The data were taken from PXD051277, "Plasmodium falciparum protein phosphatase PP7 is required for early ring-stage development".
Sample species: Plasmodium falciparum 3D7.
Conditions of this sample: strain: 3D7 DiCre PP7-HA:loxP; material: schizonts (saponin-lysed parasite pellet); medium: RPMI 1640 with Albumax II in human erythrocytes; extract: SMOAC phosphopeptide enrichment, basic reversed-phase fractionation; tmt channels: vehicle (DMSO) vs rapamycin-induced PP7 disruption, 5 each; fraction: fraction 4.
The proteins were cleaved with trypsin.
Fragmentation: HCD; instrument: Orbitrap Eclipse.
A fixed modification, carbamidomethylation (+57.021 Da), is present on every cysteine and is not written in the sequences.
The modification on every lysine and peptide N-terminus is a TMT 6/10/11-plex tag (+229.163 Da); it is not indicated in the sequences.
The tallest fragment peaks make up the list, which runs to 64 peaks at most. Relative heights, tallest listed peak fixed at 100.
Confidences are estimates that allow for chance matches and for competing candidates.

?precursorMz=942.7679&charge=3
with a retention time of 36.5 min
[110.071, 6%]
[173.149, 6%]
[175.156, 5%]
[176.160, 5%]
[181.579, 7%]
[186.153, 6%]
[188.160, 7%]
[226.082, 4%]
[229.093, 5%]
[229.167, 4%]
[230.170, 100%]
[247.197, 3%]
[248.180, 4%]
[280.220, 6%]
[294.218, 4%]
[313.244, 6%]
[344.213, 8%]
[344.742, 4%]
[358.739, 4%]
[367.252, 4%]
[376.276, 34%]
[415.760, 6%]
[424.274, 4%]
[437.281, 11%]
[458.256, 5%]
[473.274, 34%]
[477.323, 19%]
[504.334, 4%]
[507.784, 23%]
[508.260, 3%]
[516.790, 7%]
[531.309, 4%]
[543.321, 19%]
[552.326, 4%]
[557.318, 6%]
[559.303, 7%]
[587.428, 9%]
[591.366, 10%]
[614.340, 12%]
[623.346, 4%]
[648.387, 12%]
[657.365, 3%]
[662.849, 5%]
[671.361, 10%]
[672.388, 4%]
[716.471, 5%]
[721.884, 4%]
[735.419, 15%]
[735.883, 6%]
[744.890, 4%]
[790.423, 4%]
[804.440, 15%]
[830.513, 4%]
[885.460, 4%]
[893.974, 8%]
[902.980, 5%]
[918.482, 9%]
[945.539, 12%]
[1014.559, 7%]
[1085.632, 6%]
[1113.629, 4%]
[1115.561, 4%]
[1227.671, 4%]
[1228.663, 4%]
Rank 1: KENDS(ph)VNNEQNNS(ph)SGNTK, probability 95%; KENDS(ph)VNNEQNNSS(ph)GNTK, probability 5%
Intensity explained: 64%
Cleavages seen: 9 of 17
Observed mass: 2825.282 Da
Identified fragments for the leading candidate: 229.093 NN internal, 230.170 whole tag, 294.218 b1^2, 358.739 b2^2, 376.276 y1, 415.760 b3^2, 473.274 b4^2, 477.323 y2, 507.784 b5-H3PO4^2, 557.318 b6-H3PO4^2, 587.428 b1, 591.366 y3, 614.340 b7-H3PO4^2, 648.387 y4, 671.361 b8-H3PO4^2, 716.471 b2, 735.419 y5, 735.883 b9-H3PO4^2, 804.440 y6-H3PO4, 830.513 b3, 918.482 y7-H3PO4, 945.539 b4, 1014.559 b5-H3PO4, 1113.629 b6-H3PO4, 1227.671 b7-H3PO4